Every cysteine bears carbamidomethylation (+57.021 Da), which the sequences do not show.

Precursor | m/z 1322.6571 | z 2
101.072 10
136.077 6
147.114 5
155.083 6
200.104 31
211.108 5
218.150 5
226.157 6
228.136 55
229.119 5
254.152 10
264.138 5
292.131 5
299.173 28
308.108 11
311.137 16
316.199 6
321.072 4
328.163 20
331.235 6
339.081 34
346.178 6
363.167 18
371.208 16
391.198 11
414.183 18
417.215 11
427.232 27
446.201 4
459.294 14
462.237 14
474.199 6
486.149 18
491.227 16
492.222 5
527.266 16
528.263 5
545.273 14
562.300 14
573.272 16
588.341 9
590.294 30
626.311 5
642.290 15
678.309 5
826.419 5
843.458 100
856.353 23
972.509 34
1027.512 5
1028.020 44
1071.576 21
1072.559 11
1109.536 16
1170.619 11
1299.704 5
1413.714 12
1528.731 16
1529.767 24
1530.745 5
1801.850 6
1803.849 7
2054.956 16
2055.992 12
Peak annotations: 147.114 = y(1) +K, 218.150 = y(2) +A, 331.235 = y(3) +I, 459.294 = y(4) +Q, 588.341 = y(5) +E, 843.458 = y(8) +PSA, 972.509 = y(9) +E, 1071.576 = y(10) +V, 1170.619 = y(11) +V, 1299.704 = y(12) +E, 1413.714 = y(13) +N, 1528.731 = y(14) +N(+0.98), 1028.020 = y(19)++, 1109.536 = y(20)++ +Y, 228.136 = b(2) +VQ, 299.173 = b(3) +A, 427.232 = b(4) +Q, 590.294 = b(5) +Y, 1801.850 = b(16), 211.108 = b(2)-NH3, 573.272 = b(5)-NH3, 826.419 = b(8)-NH3, 562.300 = a(5), 155.083 = int(PG), 200.104 = int(QA), 229.119 = int(IN(+0.98)), 254.152 = int(PGV), 292.131 = int(QY), 328.163 = int(QAQ), 363.167 = int(AQY), 414.183 = int(PGVC), 417.215 = int(YPGV), 491.227 = int(QAQY), 527.266 = int(PGVCI), 642.290 = int(PGVCIN(+0.98)), 101.072 = immonium Q, 136.077 = immonium Y
Rank 1: VQAQYPGVCIN(+0.98)NEVVEPSAEQIAK
Estimated confidence: very likely
Alternatives: VQAQYPGVCINN(+0.98)EVVEPSAEQIAK, long shot
These differ only in where the modification sits.
Chemical formula: C114H182N30O40S | Mass error: +5.5 ppm | Source protein: Histamine N-methyltransferase (HNMT, P50135) | Organism: Homo sapiens | Measured neutral mass: 2643.300 Da | Stretches of unproven order: V1-Q2, P6-I10, P17-A19

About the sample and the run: Material from Homo sapiens was analysed. Conditions of this sample: method: Q Exactive, LC-MS/MS. The peptides come from proteins digested with trypsin. Fragmentation was done with HCD.